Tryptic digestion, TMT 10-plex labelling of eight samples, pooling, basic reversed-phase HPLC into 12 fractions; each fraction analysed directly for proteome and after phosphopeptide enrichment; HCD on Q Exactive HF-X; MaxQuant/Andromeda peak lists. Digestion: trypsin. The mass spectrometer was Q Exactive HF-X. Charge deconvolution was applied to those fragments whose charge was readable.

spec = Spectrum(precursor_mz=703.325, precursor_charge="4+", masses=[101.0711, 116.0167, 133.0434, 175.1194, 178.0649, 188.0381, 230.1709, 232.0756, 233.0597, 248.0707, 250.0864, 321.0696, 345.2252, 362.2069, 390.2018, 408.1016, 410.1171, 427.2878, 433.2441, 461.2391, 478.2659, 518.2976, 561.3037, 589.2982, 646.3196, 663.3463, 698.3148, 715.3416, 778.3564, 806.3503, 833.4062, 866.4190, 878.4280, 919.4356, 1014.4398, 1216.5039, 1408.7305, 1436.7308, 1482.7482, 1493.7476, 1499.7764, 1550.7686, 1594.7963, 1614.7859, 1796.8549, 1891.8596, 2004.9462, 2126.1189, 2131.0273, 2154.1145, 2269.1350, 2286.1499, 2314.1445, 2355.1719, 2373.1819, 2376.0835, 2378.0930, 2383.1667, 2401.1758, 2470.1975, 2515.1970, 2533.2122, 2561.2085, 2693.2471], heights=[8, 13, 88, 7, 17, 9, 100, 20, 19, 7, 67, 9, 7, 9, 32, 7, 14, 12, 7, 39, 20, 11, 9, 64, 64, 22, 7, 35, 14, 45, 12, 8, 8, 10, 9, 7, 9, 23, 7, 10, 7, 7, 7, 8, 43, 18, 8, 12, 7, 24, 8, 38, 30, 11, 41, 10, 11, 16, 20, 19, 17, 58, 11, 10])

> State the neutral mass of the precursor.
Using (m/z − 1.00728) × 4, the mass is 2809.271 Da.

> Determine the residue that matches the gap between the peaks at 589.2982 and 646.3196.
The residue matching the gap of 57.0214 is glycine (G), residue mass 57.0215.

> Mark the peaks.
250.0864: y2 | 410.1171: y3 | 1014.4398: y6 | 1216.5039: y8 | 866.4190: y11^2 | 1891.8596: y12 | 2004.9462: y13 | 390.2018: b1 | 461.2391: b2 | 589.2982: b3 | 646.3196: b4 | 806.3503: b5 | 919.4356: b6 | 1436.7308: b8 | 1493.7476: b9 | 1594.7963: b10 | 1796.8549: b12 | 2154.1145: b13 | 2314.1445: b14 | 2401.1758: b15 | 2561.2085: b16 | 232.0756: y2-H2O | 2383.1667: b15-H2O | 362.2069: a1 | 433.2441: a2 | 561.3037: a3 | 778.3564: a5 | 1408.7305: a8 | 2126.1189: a13 | 2286.1499: a14 | 2373.1819: a15 | 2533.2122: a16 | 248.0707: int C(cam)S | 321.0696: int C(cam)C(cam) | 408.1016: int C(cam)SC(cam) | 518.2976: int C(cam)K(tmt) | 101.0711: imm(Q) | 133.0434: imm(C(cam)) | 230.1709: whole tag

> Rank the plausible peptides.
(tmt)-C(cam)AQGC(cam)IC(cam)K(tmt)GTSDK(tmt)C(cam)SC(cam)C(cam)A (99%)

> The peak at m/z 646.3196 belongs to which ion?
The peak at m/z 646.3196 is b4: the first 4 residues (CAQG), charge 1+.

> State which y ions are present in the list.
y2, y3, y6, y8, y11, y12 and y13.

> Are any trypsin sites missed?
2, namely after K8 and K13.

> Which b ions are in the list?
b1, b2, b3, b4, b5, b6, b8, b9, b10, b12, b13, b14, b15 and b16.